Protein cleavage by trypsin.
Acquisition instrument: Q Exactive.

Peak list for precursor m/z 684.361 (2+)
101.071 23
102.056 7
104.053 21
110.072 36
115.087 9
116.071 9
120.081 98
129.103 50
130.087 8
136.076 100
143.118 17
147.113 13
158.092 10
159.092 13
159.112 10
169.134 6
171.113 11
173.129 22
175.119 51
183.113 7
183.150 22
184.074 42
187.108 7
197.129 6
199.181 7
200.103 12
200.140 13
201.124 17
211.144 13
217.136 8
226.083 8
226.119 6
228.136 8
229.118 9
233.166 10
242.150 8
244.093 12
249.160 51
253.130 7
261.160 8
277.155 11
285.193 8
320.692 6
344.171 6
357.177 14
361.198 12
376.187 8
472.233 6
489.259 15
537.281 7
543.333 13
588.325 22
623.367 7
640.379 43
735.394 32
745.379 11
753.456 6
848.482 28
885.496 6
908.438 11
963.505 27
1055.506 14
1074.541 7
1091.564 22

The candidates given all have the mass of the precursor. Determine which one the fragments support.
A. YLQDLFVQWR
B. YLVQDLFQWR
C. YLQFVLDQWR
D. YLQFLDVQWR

Option A.

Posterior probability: 99%
Marked peaks: Imm-Q at 101.071, Imm-F at 120.081, Imm-Y at 136.076, y1-NH3 at 158.092, Imm-W at 159.092, y1 at 175.119, internal VQ-CO at 200.140, internal DL-CO at 201.124, internal VQ at 228.136, internal DL at 229.118, internal LF-CO at 233.166, internal LQ at 242.150, internal QD at 244.093, a2 at 249.160, internal LF at 261.160, b2 at 277.155, y2-NH3 at 344.171, internal LQD at 357.177, y2 at 361.198, internal DLF at 376.187, y3-NH3 at 472.233, y3 at 489.259, y8-H2O^2 at 537.281, y4 at 588.325, y5 at 735.394, y6 at 848.482, y7 at 963.505, y8-NH3 at 1074.541, y8 at 1091.564